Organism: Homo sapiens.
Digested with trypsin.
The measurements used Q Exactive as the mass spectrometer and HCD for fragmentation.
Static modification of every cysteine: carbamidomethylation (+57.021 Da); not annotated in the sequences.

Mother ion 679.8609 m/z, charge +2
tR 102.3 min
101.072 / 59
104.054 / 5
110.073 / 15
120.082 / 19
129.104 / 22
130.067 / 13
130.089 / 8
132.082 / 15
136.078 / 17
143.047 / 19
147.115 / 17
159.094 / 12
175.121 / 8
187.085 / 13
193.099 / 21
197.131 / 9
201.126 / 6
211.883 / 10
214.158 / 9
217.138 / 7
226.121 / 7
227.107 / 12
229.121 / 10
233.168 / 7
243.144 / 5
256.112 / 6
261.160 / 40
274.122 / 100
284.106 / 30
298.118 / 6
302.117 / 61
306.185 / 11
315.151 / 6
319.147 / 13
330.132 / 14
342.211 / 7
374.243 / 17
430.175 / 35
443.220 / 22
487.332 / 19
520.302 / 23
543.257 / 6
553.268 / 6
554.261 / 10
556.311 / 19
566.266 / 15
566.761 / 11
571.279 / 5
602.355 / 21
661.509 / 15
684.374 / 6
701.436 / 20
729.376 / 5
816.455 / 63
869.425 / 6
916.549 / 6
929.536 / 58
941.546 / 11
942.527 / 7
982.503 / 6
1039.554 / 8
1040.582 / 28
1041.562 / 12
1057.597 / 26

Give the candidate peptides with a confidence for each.
DWQIDVDLLNK, 99%

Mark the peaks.
101.072  imm. Q
129.104  y(1)-H2O+
130.089  y(1)-NH3+
147.115  y(1)+
159.094  imm. W
201.126  ID-CO internal
229.121  ID internal
261.160  y(2)+
274.122  a(2)+
284.106  b(2)-H2O+
302.117  b(2)+
330.132  DVD internal
342.211  y(6)-H2O++
374.243  y(3)+
430.175  b(3)+
443.220  IDVD internal
487.332  y(4)+
520.302  y(9)-H2O++
543.257  b(4)+
602.355  y(5)+
701.436  y(6)+
816.455  y(7)+
929.536  y(8)+
1040.582  y(9)-NH3+
1057.597  y(9)+

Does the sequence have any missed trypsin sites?
None present.

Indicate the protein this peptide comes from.
26S proteasome non-ATPase regulatory subunit 6 (PSMD6, Q15008), residues 62 to 72.

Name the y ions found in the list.
y1, y2, y3, y4, y5, y6, y7, y8 and y9.